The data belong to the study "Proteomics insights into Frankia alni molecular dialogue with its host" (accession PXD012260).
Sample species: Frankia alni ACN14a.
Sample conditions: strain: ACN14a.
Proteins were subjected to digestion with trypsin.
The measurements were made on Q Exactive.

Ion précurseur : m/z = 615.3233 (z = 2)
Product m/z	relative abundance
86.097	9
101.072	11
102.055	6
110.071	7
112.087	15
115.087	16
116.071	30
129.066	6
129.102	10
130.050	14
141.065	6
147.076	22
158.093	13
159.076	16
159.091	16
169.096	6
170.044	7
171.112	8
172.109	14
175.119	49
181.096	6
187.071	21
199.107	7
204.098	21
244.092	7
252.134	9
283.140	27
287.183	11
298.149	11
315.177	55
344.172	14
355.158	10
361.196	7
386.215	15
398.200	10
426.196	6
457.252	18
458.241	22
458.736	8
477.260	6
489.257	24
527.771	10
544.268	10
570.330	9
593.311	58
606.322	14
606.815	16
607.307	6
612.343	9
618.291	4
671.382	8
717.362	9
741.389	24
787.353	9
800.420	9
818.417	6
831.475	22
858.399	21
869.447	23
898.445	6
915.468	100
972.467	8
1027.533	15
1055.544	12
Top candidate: TGRPTVEQWR, 99%
Chemical formula: C53H84N18O16 | Monoisotopic mass: 1228.6313 Da | Precursor error: +0.6 ppm | From protein: Luciferase-like domain-containing protein (FRAAL3709, Q0RJG0) | Location: 268-277 | Species: Frankia alni
Labelled peaks: 175.119 (y1), 361.196 (y2), 489.257 (y3), 618.291 (y4), 717.362 (y5), 818.417 (y6), 915.468 (y7), 458.241 (y7²⁺), 159.076 (b2), 315.177 (b3), 612.343 (b6), 741.389 (b7), 869.447 (b8), 1055.544 (b9), 158.093 (y1-NH3), 344.172 (y2-NH3), 800.420 (y6-H2O), 898.445 (y7-NH3), 527.771 (y8-NH3²⁺), 141.065 (b2-H2O), 298.149 (b3-NH3), 287.183 (a3), 1027.533 (a9), 606.322 (precursor-H2O²⁺), 606.815 (precursor-NH3²⁺), 171.112 (internal PT-CO), 181.096 (internal PT-H2O), 199.107 (internal PT), 101.072 (immonium Q), 102.055 (immonium E), 112.087 (immonium R-NH3), 159.091 (immonium W)